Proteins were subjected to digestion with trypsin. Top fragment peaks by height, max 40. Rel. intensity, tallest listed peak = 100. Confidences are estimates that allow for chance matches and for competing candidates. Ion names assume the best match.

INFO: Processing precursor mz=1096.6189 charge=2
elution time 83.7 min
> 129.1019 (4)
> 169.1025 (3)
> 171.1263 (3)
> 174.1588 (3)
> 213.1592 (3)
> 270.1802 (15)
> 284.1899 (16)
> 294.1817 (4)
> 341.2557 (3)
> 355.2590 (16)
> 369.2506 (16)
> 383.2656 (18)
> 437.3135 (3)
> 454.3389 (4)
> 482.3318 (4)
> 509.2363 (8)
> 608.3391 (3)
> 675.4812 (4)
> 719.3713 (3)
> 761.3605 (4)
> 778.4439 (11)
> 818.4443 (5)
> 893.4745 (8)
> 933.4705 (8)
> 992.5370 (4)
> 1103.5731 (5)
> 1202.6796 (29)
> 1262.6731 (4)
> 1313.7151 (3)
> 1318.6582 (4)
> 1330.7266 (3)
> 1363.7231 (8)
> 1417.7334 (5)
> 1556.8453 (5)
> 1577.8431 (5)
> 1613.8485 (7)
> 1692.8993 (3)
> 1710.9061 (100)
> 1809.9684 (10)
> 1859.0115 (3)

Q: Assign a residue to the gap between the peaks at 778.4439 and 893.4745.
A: Subtraction gives 115.0306, which matches the residue mass of aspartate (D) (115.0269).

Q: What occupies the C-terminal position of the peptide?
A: Lysine, written K.

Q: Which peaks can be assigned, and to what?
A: 129.1019 is y1-H2O, 213.1592 is int(LV), 270.1802 is int(GLV), 294.1817 is y2, 369.2506 is int(GLVV), 383.2656 is b4, 454.3389 is a5, 482.3318 is b5, 509.2363 is int(PGPEQ), 608.3391 is y5, 778.4439 is y7, 893.4745 is y8, 992.5370 is y9, 1202.6796 is y11, 1313.7151 is y12-NH3, 1330.7266 is y12, 1556.8453 is y14, 1613.8485 is y15, 1692.8993 is y16-H2O, 1710.9061 is y16, 1809.9684 is y17

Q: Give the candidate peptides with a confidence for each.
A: IGLVVPGPEQPLVDGISQVFK
Probability: 0.99

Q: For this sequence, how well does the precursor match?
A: The error is -0.9 ppm relative to the theoretical m/z of 1096.6199.